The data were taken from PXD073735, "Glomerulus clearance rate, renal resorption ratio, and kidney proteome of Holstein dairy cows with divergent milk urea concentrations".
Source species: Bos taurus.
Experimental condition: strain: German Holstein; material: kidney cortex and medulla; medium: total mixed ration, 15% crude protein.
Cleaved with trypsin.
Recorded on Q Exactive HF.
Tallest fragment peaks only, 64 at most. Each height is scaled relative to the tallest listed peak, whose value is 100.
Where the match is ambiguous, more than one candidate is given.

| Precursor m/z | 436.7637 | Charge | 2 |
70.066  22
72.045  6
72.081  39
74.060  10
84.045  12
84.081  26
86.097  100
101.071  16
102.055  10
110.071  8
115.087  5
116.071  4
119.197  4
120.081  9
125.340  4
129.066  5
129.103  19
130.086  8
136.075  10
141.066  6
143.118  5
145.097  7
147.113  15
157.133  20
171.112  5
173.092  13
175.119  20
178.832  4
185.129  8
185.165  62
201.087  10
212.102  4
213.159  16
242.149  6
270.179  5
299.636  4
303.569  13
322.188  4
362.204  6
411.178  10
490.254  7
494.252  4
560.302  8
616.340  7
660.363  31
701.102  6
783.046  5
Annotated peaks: 147.11 -> y1+ +K, 362.20 -> y3+ +SQ, 490.25 -> y4+ +Q, 660.36 -> y6+ +GI, 213.16 -> b2+ +LV, 270.18 -> b3+ +G, 129.10 -> y1-H2O+, 130.09 -> y1-NH3+, 185.17 -> a2+, 143.12 -> int(GI-CO), 171.11 -> int(GI), 242.15 -> int(IQ), 72.08 -> Imm-V, 84.05 -> Imm-Q-NH3, 84.08 -> Imm-K-NH3, 86.10 -> Imm-L/I, 101.07 -> Imm-Q
Possible sequences:
  LVGIQSQK, 0.98
Elemental formula: C38H69N11O12
Calculated monoisotopic mass: 871.5127 Da
Mass error: +0.1 ppm
Explained intensity: 60%
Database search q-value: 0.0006
Source protein: SH3 domain and tetratricopeptide repeats 2 (SH3TC2, A0A3Q1NCD6)
Residues: 193-200
Stretches of unproven order: L1-V2, S6-Q7